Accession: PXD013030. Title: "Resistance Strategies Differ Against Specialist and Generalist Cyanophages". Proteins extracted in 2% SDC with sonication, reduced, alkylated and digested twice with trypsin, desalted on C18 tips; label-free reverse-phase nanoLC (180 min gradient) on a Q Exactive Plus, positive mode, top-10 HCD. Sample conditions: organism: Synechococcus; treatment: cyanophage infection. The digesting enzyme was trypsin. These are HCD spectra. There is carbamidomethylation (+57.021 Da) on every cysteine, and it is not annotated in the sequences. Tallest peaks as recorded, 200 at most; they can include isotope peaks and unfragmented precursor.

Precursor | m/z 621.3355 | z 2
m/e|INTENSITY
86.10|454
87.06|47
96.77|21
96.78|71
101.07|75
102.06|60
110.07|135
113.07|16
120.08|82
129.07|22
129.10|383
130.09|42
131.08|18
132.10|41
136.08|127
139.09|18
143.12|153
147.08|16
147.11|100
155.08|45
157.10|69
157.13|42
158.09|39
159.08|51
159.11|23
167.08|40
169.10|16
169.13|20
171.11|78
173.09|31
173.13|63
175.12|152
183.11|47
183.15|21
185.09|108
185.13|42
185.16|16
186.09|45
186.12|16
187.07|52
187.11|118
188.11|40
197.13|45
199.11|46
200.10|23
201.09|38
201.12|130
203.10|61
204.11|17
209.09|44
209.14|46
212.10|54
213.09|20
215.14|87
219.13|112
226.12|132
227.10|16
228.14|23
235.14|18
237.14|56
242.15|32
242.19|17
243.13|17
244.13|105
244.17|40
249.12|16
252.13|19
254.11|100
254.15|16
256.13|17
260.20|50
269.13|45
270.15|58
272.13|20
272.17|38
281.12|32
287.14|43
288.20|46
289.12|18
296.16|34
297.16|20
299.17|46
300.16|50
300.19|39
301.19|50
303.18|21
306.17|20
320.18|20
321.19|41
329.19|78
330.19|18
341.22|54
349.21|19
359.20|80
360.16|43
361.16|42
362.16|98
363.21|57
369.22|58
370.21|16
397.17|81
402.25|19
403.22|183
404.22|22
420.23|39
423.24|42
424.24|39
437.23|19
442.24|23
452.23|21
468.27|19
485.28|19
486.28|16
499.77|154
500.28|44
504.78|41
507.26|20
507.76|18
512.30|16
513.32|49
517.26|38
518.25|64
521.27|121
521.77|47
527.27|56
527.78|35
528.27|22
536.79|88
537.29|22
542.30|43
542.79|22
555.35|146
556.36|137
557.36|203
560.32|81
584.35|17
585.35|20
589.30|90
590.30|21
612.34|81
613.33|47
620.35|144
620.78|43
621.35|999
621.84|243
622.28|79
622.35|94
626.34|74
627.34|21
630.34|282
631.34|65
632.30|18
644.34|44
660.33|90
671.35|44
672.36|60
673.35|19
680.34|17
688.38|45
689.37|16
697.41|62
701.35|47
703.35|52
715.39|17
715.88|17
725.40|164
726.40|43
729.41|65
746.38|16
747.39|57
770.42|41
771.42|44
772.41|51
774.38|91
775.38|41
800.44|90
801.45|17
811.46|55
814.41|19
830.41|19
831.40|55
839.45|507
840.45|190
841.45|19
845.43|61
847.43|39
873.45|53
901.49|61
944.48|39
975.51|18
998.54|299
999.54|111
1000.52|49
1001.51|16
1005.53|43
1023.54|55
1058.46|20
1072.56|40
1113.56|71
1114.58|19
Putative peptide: KDPTAVPWTAR (almost certain, 99%)
Modifications: none; Chemical formula: C56H88N16O16; Share of listed intensity explained: 14%; Backbone bonds with an ion: 7 of 10; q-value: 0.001; Neutral mass: 1240.656 Da; Specificity: one end was not made by the enzyme
Ion assignments:
158.09  y1-NH3
175.12  y1
226.12  b2-H2O
227.10  b2-NH3
244.13  b2
329.19  y3-H2O
330.19  y3-H2O M+1
499.77  y9++
500.28  y9++ M+1
612.34  b6
630.34  y5
631.34  y5 M+1
729.41  y6
800.44  y7
801.45  y7 M+1
901.49  y8
998.54  y9
999.54  y9 M+1
1113.56  y10